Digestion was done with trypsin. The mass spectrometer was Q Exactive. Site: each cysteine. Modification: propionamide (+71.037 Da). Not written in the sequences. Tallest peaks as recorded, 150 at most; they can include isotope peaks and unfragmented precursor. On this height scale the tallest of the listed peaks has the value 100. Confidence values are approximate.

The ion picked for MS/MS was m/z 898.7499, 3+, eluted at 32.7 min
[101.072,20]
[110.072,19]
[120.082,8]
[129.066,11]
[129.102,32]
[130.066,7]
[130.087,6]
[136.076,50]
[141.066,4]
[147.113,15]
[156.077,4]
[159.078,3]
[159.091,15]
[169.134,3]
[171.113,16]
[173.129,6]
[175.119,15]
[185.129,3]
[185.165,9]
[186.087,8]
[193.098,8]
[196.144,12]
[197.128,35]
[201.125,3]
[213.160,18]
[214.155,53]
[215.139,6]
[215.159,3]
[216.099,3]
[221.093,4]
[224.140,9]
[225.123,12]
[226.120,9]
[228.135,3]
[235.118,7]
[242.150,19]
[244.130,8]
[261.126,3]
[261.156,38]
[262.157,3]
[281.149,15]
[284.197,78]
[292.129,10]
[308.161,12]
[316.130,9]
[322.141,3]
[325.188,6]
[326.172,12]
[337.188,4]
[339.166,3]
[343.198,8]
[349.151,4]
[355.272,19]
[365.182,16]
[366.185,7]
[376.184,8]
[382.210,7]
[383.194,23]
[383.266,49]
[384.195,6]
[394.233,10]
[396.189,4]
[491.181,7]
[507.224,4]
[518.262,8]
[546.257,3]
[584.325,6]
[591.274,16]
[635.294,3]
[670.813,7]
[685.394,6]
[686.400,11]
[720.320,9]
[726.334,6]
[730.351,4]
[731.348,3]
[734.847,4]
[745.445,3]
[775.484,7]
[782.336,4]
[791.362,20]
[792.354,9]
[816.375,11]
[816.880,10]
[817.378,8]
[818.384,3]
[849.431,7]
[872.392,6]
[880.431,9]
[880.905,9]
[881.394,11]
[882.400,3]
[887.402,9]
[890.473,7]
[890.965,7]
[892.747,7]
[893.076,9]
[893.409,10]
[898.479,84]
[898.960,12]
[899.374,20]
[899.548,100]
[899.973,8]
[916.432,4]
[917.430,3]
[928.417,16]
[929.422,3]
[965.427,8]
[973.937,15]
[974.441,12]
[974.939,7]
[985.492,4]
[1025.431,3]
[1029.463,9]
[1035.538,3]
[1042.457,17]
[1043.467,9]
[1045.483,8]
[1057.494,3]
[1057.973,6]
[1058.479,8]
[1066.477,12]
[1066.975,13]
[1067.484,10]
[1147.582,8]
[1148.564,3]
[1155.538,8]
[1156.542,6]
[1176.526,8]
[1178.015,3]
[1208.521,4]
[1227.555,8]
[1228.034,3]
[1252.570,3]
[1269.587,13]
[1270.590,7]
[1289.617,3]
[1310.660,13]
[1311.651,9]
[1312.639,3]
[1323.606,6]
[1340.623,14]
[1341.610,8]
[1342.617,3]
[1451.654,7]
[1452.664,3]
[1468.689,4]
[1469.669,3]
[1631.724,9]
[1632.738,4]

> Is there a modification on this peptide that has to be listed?
No.

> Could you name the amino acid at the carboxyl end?
Lysine, written K.

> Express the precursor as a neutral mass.
2693.228 Da, i.e. (m/z − 1.00728) × 3.

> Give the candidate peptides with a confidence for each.
QLTGYGQWEYQANLNHAESQDNK (0.99)

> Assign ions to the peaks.
- 214.155: a2
- 136.076: immonium Y
- 261.156: y2
- 197.128: int(LT-H2O)
- 129.102: y1-H2O
- 383.194: b4-NH3
- 791.362: y7
- 101.072: a1
- 242.150: b2
- 110.072: immonium H
- 1042.457: y9
- 928.417: y8
- 591.274: y5
- 159.091: immonium W
- 147.113: y1
- 973.937: y16^2
- 1340.623: y12
- 1066.975: y18^2 iso1
- 1269.587: y11
- 225.123: b2-NH3
- 974.441: y16^2 iso1
- 1066.477: y18^2
- 326.172: b3-NH3
- 816.375: y14^2
- 893.409: precursor-H2O^3 iso2
- 1067.484: y18^2 iso2
- 816.880: y14^2 iso1
- 292.129: int(YQ)
- 224.140: b2-H2O
- 893.076: precursor-H2O^3 iso1
- 1043.467: y9 iso1
- 880.905: y15^2
- 720.320: y6
- 316.130: int(WE)
- 1029.463: y17-NH3^2
- 376.184: y3
- 1058.479: y18-NH3^2 iso1
- 186.087: int(GQ)
- 193.098: int(GY-CO)
- 1045.483: b9-H2O
- 1155.538: y10
- 343.198: b3
- 244.130: y2-NH3
- 817.378: y14^2 iso2
- 965.427: y16-NH3^2
- 1176.526: y20^2
- 1451.654: y13-NH3
- 974.939: y16^2 iso2
- 1270.590: y11 iso1
- 382.210: b4-H2O
- 892.747: precursor-H2O^3
- 670.813: y12^2
- 384.195: b4-NH3 iso1
- 726.334: y13-NH3^2
- 1323.606: y12-NH3
- 872.392: y15-NH3^2
- 130.087: y1-NH3
- 1057.973: y18-NH3^2
- 325.188: b3-H2O
- 215.139: int(LT)
- 1156.542: y10 iso1
- 141.066: int(TG-H2O)
- 221.093: int(GY)
- 734.847: y13^2
- 349.151: int(YGQ)
- 730.351: b7-H2O
- 916.432: b8-H2O
- 1468.689: y13
- 731.348: b7-H2O iso1
- 917.430: b8-H2O iso1
- 929.422: y8 iso1
- 546.257: b5-NH3
- 215.159: a2 iso1
- 216.099: int(SQ)
- 322.141: int(TGY)
- 1025.431: y9-NH3
- 228.135: int(NL)
- 159.078: int(TG)
- 635.294: y11^2
- 1252.570: y11-NH3
- 262.157: y2 iso1
- 1452.664: y13-NH3 iso1

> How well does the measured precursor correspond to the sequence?
Theoretical m/z = 898.7442, thus error = +6.4 ppm.